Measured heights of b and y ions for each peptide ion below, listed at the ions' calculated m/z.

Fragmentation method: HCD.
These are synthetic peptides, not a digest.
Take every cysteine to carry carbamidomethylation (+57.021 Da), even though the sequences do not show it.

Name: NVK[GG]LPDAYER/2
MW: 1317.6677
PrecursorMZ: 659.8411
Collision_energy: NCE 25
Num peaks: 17
175.12 2 y1
214.12 10 b2
304.16 2 y2
456.26 35 b3
467.22 2 y3
538.26 5 y4
553.29 58 y8++
569.34 31 b4
602.82 23 y9++
653.29 2 y5
750.34 100 y6
781.42 1 b6
852.46 2 b7
863.43 57 y7
1015.52 1 b8
1105.56 32 y8
1144.56 1 b9

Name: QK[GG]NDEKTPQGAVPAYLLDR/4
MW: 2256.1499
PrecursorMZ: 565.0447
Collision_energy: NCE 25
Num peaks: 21
175.12 7 y1
258.66 6 y4++
290.15 5 y2
340.19 6 y5++
371.20 2 b2
403.23 40 y3
414.20 6 b10+++
424.24 100 y7++
437.88 6 b11+++
473.77 2 y8++
516.31 35 y4
592.29 3 b9++
620.80 23 b10++
656.32 59 b11++
679.38 37 y5
705.85 53 b12++
750.41 19 y6
789.90 28 b14++
847.47 88 y7
871.43 15 b15++
958.46 3 b7

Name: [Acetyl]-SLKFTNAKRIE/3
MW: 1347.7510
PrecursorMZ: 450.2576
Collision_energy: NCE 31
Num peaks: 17
148.06 10 y1
273.17 5 y4++
308.69 12 y5++
365.71 14 y6++
416.24 22 y7++
417.25 33 y3
489.77 100 y8++
518.30 8 b4
544.81 16 b9++
545.34 44 y4
553.82 94 y9++
610.36 25 y10++
616.38 36 y5
619.34 13 b5
730.42 21 y6
831.47 28 y7
978.54 23 y8

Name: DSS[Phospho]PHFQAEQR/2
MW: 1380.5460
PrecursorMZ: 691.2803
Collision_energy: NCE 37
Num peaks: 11
175.12 11 y1
303.18 31 y2
432.22 4 y3
458.23 29 y7++
503.26 14 y4
506.75 24 y8++
604.18 1 b5
631.32 29 y5
778.38 100 y6
915.44 21 y7
1012.50 20 y8

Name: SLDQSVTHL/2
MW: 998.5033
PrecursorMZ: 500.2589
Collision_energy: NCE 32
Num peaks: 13
132.10 2 y1
201.12 54 b2
269.16 66 y2
316.15 15 b3
370.21 55 y3
400.20 1 y7++
444.21 2 b4
469.28 14 y4
531.24 6 b5
556.31 48 y5
684.37 18 y6
799.39 100 y7
912.48 2 y8

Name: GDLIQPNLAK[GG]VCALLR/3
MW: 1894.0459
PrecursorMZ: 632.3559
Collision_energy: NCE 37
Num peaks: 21
173.06 9 b2
175.12 24 y1
286.14 73 b3
288.20 13 y2
316.68 2 y5++
399.22 10 b4
401.29 11 y3
472.32 28 y4
487.28 6 y7++
522.80 6 y8++
527.28 2 b5
579.34 6 y9++
632.35 91 y5
636.37 4 y10++
684.89 38 y11++
731.42 100 y6
973.56 60 y7
1044.60 67 y8
1157.68 27 y9
1271.73 23 y10
1368.78 22 y11

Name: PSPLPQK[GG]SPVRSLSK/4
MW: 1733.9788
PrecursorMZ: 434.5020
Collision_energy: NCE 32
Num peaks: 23
147.11 19 y1
185.09 51 b2
234.14 21 y2
262.83 3 y7+++
282.14 16 b3
345.22 4 y6++
393.75 39 y7++
395.23 68 b4
434.26 6 y4
437.26 46 y8++
447.59 43 y11+++
492.28 13 b5
517.64 3 y13+++
558.33 34 y9++
590.36 10 y5
620.34 5 b6
622.36 16 y10++
670.89 100 y11++
689.43 6 y6
727.43 14 y12++
786.48 45 y7
873.52 31 y8
1115.65 10 y9

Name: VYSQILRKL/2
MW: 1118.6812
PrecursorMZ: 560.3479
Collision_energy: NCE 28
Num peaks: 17
132.10 2 y1
260.20 6 y2
263.14 36 b2
350.17 7 b3
385.77 3 y6++
416.30 13 y3
429.28 54 y7++
478.23 4 b4
494.80 4 b8++
510.81 53 y8++
529.38 26 y4
591.31 5 b5
642.47 24 y5
770.52 18 y6
857.56 100 y7
860.50 6 b7
1020.62 12 y8

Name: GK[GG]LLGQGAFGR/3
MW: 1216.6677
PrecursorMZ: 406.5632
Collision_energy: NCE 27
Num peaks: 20
175.12 5 y1
190.11 6 y3++
225.63 3 y4++
232.14 19 y2
263.67 1 b4++
292.18 2 b5++
300.17 12 b2
379.21 63 y3
384.72 1 b7++
413.25 33 b3
450.25 20 y4
507.27 100 y5
526.33 18 b4
583.36 12 b5
635.33 7 y6
692.35 23 y7
711.41 3 b6
768.44 7 b7
805.43 3 y8
839.47 1 b8

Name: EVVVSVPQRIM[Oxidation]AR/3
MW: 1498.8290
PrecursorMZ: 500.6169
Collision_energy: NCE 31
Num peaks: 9
175.12 3 y1
229.12 15 b2
328.19 3 b3
444.25 27 y7++
493.78 11 y8++
537.30 100 y9++
586.83 69 y10++
636.37 59 y11++
685.90 1 y12++

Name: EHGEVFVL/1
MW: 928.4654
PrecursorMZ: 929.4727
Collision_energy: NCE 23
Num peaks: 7
267.11 5 b2
324.13 3 b3
453.17 10 b4
552.24 43 b5
663.37 4 y6
699.31 47 b6
798.38 100 b7